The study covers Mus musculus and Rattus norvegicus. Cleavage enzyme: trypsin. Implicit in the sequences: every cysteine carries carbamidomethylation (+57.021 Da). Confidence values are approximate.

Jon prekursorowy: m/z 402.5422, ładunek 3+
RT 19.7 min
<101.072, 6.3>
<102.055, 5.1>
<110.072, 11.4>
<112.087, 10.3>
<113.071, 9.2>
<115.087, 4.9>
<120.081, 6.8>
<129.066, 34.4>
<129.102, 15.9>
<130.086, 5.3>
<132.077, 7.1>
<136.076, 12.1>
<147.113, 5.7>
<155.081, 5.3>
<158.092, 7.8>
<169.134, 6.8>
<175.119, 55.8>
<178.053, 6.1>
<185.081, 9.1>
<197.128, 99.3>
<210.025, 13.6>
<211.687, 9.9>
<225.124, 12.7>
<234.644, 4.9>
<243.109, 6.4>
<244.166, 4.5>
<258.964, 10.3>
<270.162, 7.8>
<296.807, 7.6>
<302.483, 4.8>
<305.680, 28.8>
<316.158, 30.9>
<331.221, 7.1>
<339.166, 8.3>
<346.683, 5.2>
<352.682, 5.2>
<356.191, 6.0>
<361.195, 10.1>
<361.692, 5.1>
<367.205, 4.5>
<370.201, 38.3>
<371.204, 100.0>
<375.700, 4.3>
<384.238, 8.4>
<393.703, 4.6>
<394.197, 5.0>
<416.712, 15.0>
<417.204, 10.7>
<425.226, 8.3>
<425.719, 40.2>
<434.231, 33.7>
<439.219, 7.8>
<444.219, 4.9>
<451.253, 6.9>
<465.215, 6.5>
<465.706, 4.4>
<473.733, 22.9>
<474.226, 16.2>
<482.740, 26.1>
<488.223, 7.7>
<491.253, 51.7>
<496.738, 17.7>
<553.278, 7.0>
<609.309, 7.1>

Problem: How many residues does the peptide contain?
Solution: It has 10 residues.

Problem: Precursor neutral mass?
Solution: 1204.605 Da, where the mass equals 3 times (m/z − 1.00728).

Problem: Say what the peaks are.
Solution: 175.119 [y1 +R], 331.221 [y2 +R], 234.644 [y3++ +H], 270.162 [y4++ +A], 305.680 [y5++ +A], 370.201 [y6++ +E], 434.231 [y7++ +Q], 491.253 [y8++ +N], 225.124 [b2 +[-17.0265]-QI], 339.166 [b3 +N], 158.092 [y1-NH3], 451.253 [y3-NH3], 361.195 [y6-H2O++], 361.692 [y6-NH3++], 425.226 [y7-H2O++], 425.719 [y7-NH3++], 482.740 [y8-NH3++], 197.128 [a2], 243.109 [NQ internal], 356.191 [INQ internal], 101.072 [Imm-Q], 102.055 [Imm-E], 110.072 [Imm-H], 112.087 [Imm-R-NH3]

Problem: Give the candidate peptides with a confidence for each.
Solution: [-17.0265]-QINQEAAHRR (confident, 99%)

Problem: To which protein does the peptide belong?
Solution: E3 ubiquitin-protein ligase NEDD4-like (Nedd4l, Q8CFI0, Mus musculus), residues 267 to 276 (shared; other genes: 1).

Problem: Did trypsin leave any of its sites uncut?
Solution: 1 missed, following R9.

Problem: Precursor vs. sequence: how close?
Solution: The expected m/z is 402.5426, making the error -1.1 ppm.

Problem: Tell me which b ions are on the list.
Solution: b2 and b3.